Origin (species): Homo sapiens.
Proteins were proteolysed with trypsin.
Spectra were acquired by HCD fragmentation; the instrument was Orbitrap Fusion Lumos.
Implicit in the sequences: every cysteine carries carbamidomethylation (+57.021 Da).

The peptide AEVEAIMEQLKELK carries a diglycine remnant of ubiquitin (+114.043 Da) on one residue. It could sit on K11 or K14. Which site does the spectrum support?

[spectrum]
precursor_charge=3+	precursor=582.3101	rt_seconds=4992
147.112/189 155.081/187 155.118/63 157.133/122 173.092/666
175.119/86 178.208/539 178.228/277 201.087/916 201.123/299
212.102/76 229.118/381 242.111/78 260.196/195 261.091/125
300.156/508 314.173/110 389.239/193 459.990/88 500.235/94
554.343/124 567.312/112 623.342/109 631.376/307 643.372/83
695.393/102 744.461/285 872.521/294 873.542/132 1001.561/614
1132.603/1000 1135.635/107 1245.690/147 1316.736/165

Site assignment: K11 (AEVEAIMEQLK[GG]ELK). It is K11, and not K14, that fits y1 at 147.112, y2 at 260.196 and y3 at 389.239.

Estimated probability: 99%
Peaks accounted for:
1132.603	y8
201.087	b2
173.092	a2
1001.561	y7
300.156	b3
229.118	internal-EV
631.376	y4
201.123	internal-EV-CO
872.521	y6
744.461	y5
260.196	y2
389.239	y3
147.112	y1
1316.736	y10
1245.690	y9
261.091	internal-ME
314.173	internal-EAI
623.342	y9(2+)
500.235	b5